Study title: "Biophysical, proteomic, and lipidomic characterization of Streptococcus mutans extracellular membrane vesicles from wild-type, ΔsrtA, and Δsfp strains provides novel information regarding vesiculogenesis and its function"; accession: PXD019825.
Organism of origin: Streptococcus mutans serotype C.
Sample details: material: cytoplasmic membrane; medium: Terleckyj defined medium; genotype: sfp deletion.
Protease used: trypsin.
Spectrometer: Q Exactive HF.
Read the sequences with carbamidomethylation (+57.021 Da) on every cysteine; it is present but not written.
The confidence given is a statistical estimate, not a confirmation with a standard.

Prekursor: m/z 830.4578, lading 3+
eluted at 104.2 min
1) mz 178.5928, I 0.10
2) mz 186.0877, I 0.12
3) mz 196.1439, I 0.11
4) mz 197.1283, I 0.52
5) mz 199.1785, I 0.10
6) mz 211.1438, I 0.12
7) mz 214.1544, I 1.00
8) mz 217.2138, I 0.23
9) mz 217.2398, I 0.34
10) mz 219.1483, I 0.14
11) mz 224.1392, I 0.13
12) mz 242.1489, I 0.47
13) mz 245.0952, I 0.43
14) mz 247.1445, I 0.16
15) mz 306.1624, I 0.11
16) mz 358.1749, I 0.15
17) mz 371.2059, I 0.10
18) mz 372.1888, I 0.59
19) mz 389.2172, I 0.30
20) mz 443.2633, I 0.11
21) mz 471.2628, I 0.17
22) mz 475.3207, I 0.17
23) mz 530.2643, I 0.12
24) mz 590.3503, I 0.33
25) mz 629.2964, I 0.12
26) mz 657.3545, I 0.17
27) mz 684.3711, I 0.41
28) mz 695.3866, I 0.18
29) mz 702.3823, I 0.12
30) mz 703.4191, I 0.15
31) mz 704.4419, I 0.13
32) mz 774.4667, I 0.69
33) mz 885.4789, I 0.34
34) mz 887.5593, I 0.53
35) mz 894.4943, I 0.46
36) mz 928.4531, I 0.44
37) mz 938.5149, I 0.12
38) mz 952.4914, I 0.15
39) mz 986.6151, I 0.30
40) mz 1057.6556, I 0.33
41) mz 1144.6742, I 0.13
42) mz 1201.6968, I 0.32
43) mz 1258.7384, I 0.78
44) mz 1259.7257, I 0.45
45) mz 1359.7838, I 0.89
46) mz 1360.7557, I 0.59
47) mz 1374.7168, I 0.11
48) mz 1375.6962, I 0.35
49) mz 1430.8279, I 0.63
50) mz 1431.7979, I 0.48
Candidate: QIFVVDPM[Oxidation]LATGGSAVLAIDSLKK
Probability: 99%
Not ruled out: n/a
Mods: oxidation on M8
Chemical formula: C112H189N27O34S
Precursor error: -3.8 ppm
Explained intensity: 68%
Backbone bonds with an ion: 14 of 23
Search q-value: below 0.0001
Source protein: Uracil phosphoribosyltransferase (upp, Q8DST6)
Protein's organism: Streptococcus mutans
Observed mass: 2488.352 Da
Explained peaks: 214.15: a(2) | 1359.78: y(14) | 1258.74: y(13) | 774.47: y(7) | 1430.83: y(15) | 372.19: b(3)-NH3 | 887.56: y(8) | 242.15: b(2) | 894.49: y(18) 2+ | 928.45: b(8)-H2O | 245.10: internal PM[Oxidation] | 684.37: b(6)-H2O | 885.48: y(18)-H2O 2+ | 590.35: y(5) | 1057.66: y(10) | 1201.70: y(12) | 389.22: b(3) | 986.62: y(9) | 471.26: b(4)-NH3 | 475.32: y(4) | 247.14: internal FV | 219.15: internal FV-CO | 1144.67: y(11) | 224.14: b(2)-H2O | 530.26: internal PM[Oxidation]LAT | 702.38: b(6) | 371.21: b(3)-H2O